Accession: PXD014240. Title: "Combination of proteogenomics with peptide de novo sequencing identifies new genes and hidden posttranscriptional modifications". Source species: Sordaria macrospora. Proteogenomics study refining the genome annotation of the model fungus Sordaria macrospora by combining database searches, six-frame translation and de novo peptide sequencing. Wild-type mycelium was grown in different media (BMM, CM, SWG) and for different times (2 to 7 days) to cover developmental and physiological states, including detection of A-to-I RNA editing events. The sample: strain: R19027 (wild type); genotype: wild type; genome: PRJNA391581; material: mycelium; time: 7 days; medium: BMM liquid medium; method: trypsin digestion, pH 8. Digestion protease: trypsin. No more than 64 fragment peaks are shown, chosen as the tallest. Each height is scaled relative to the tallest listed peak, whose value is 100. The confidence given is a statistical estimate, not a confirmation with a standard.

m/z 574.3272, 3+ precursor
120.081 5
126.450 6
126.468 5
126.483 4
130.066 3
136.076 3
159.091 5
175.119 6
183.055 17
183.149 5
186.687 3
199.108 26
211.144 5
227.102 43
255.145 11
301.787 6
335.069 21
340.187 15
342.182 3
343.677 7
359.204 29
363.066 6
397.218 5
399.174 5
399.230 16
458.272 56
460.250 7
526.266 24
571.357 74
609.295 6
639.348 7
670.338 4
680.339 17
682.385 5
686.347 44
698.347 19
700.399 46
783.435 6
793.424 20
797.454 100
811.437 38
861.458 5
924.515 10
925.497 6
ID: LPIWETALPELVSPR (high, 99%)
Modified residues: none
Theoretical neutral mass: 1719.9560 Da
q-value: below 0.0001
Neutral mass: 1719.960 Da
Residues the ladder does not order: L1-P2, I3-E5, T6-A7, S13-P14
Fragment ions: 159.09 [imm(W)]; 175.12 [y1]; 183.15 [a2]; 199.11 [int. PE-CO]; 211.14 [b2]; 227.10 [int. PE]; 255.15 [y2-NH3]; 340.19 [int. LPE]; 359.20 [y3]; 399.23 [y7^2+]; 458.27 [y4]; 526.27 [int. PIWE]; 571.36 [y5]; 639.35 [b5]; 682.39 [y6-H2O]; 698.35 [int. PIWETA]; 700.40 [y6]; 783.44 [a7]; 793.42 [b7-H2O]; 797.45 [y7]; 811.44 [b7]; 924.52 [b8]